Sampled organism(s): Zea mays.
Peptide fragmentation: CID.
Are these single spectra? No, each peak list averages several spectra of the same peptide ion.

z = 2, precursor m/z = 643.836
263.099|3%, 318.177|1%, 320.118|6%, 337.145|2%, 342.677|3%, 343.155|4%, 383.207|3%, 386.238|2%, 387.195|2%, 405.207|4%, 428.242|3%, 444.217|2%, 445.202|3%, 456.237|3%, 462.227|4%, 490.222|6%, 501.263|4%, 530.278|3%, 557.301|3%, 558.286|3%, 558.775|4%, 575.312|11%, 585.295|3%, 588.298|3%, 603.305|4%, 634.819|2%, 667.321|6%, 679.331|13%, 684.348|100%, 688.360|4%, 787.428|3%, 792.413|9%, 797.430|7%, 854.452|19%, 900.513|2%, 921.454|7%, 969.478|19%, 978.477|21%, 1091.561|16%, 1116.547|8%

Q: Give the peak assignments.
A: 383.207 [y_3]; 530.278 [y_4]; 684.348 [y_6]; 342.677 [y_6++]; 797.430 [y_7]; 854.452 [y_8]; 969.478 [y_9]; 1116.547 [y_10]; 558.775 [y_10++]; 318.177 [b_3]; 490.222 [b_5]; 603.305 [b_6]; 667.321 [y_6-NH3]; 585.295 [b_6-H2O]; 462.227 [a_5]; 575.312 [a_6]; 634.819 [precursor-H2O++]; 263.099 [internal-FD]; 320.118 [internal-FDG]

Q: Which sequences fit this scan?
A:
1. GLFDGLPGFHAR, probability 0.99

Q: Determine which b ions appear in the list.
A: b3, b5 and b6.

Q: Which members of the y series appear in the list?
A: y3, y4, y6, y7, y8, y9 and y10.

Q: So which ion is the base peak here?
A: Ion y_6 is the peak at m/z 684.348: the last 6 residues (PGFHAR), charge 1+.